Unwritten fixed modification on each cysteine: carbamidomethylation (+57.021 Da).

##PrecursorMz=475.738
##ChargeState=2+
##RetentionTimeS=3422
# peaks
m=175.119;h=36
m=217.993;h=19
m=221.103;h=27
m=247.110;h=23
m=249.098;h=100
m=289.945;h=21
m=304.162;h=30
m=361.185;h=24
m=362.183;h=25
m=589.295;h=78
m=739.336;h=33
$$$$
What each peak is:
m/z 175.12: y1 +R
m/z 304.16: y2 +E
m/z 361.19: y3 +G
m/z 589.30: y5 +ID
m/z 249.10: b2 +[Gln->pyro-Glu]-QH
m/z 362.18: b3 +I
m/z 221.10: a2
Sequence: [Gln->pyro-Glu]-QHIIDGER
Confidence in the match: secure
Lower-ranked matches: none found
Modifications: cyclisation to pyroglutamate on the N-terminus | Calculated mass: 949.4617 Da | Cleavages seen: 5 of 7 | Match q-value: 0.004 | Precursor neutral mass: 949.461 Da

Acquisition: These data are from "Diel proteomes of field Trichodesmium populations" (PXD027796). Sample details: organism: Trichodesmium; material: colonies of mixed morphology; setting: open ocean surface, subtropical Atlantic; extract: SDS protein extract, tryptic digest. The enzyme used for digestion was trypsin. Recorded on Q Exactive HF.